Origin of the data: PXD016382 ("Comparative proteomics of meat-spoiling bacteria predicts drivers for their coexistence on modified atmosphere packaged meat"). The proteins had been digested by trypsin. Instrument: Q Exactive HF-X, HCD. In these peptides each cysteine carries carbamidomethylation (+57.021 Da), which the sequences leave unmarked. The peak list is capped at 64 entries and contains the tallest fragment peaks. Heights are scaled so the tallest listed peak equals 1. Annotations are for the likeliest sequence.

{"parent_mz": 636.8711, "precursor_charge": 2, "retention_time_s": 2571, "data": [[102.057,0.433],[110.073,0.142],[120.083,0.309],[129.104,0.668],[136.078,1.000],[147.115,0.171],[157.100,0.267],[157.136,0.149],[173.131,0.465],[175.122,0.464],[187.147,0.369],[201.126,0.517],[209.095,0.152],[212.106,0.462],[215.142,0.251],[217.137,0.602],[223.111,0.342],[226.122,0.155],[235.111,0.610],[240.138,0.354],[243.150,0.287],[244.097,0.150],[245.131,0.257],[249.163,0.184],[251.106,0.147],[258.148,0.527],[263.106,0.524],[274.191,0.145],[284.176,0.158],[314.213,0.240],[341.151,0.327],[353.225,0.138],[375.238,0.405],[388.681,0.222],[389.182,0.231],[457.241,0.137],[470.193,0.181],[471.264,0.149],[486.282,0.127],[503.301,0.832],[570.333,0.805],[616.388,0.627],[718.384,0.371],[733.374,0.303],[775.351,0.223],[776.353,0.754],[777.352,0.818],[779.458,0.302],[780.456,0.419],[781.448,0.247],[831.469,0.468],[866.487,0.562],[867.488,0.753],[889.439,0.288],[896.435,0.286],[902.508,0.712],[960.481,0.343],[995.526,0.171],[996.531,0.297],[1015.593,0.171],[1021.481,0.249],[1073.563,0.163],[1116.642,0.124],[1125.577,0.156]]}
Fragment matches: y1 147.115; y6 718.384; y7 831.469; y8 902.508; y9 1015.593; y10 1116.642; b2 157.100; b3 258.148; b3-H2O 240.138; b4-H2O 353.225; b8-H2O 779.458; a2 129.104; imm. E 102.057
Rank 1: GVTLALNQTVEK
Confidence: 99%
Lower-ranked matches: none
Bonds covered: 6 of 11 | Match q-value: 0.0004 | Neutral mass: 1271.728 Da | Residues whose order the peaks leave open: G1-V2, N7-E11